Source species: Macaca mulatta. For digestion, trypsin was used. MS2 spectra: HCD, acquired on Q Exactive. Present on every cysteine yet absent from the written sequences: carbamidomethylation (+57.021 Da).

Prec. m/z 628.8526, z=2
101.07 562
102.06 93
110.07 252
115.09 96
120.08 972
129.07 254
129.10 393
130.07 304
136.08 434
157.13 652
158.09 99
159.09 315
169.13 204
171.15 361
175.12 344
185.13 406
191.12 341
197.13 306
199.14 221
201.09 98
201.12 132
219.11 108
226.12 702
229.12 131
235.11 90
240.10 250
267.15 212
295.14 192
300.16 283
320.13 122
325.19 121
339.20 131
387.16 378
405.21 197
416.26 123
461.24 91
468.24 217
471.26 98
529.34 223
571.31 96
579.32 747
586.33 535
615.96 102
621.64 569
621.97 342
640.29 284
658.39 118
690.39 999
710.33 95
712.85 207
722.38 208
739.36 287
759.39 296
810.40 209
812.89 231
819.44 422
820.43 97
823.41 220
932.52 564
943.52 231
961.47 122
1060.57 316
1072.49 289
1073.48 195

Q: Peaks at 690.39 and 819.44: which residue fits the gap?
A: They sit 129.05 apart, and that matches glutamate (E) (residue mass 129.04).

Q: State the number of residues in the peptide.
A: 11 amino acid residues.

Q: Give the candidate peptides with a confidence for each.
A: VPQLEPAFLSR (very strong)

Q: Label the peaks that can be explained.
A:
m/z 101.07: Imm-Q
m/z 102.06: Imm-E
m/z 120.08: Imm-F
m/z 158.09: y1-NH3
m/z 169.13: a2
m/z 175.12: y1
m/z 197.13: b2
m/z 325.19: b3
m/z 339.20: int PQL
m/z 468.24: int PQLE
m/z 579.32: y10++
m/z 690.39: y6
m/z 819.44: y7
m/z 932.52: y8
m/z 1060.57: y9

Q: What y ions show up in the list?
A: y1, y6, y7, y8, y9 and y10.